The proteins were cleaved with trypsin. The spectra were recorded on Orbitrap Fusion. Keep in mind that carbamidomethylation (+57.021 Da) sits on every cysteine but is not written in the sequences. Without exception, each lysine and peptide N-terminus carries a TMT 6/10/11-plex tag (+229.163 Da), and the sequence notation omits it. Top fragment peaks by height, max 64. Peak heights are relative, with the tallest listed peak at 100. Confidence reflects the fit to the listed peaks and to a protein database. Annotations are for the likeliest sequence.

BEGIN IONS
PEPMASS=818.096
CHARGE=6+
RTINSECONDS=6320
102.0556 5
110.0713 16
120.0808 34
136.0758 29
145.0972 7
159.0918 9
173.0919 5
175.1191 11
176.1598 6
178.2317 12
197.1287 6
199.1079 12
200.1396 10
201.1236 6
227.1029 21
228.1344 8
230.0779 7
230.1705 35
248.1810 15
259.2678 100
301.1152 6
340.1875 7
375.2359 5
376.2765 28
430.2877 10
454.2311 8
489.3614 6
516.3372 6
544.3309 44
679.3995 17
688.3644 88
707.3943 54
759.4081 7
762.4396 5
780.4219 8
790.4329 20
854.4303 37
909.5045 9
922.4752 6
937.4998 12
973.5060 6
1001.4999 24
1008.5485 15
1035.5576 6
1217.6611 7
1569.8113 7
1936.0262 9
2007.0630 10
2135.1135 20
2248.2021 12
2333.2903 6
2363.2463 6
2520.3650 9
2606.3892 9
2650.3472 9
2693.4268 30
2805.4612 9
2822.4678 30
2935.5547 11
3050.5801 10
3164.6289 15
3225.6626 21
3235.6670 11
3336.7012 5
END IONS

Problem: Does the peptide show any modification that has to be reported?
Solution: The answer is yes: oxidation on M5.

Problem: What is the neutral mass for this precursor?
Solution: Neutral mass: 4902.532 Da; formula: (m/z − 1.00728) × 6.

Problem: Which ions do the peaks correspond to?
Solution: 175.1191 is y1 +R; 375.2359 is y3 +IS; 688.3644 is y6 +PSE; 1217.6611 is y9 +GKD; 1936.0262 is y15; 2333.2903 is y19; 2606.3892 is y21 +SW; 2693.4268 is y22 +S; 2822.4678 is y23 +E; 2935.5547 is y24 +I; 3050.5801 is y25 +D; 3164.6289 is y26 +N; 3235.6670 is y27 +A; 3336.7012 is y28 +T; 430.2877 is b2 +SI; 544.3309 is b3 +N; 707.3943 is b4 +Y; 854.4303 is b5 +M(+15.99); 1001.4999 is b6 +F; 2805.4612 is y23-NH3; 790.4329 is b5-CH4SO; 937.4998 is b6-CH4SO; 516.3372 is a3; 679.3995 is a4; 973.5060 is a6; 145.0972 is TA-CO internal; 173.0919 is TA internal; 199.1079 is PE-CO internal; 200.1396 is IN-CO internal; 201.1236 is IS internal; 227.1029 is PE internal; 228.1344 is IN internal; 230.0779 is ND internal; 301.1152 is AND internal; 340.1875 is PEL internal; 454.2311 is PELN internal; 102.0556 is E immonium; 110.0713 is H immonium; 120.0808 is F immonium; 136.0758 is Y immonium; 159.0918 is W immonium; 230.1705 is intact tag

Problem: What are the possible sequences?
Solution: SINYM(+15.99)FPELNITANDIESSWAGLRPLIHEEGKDPSEISR (high, 90%)

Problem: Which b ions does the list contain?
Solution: b2, b3, b4, b5 and b6.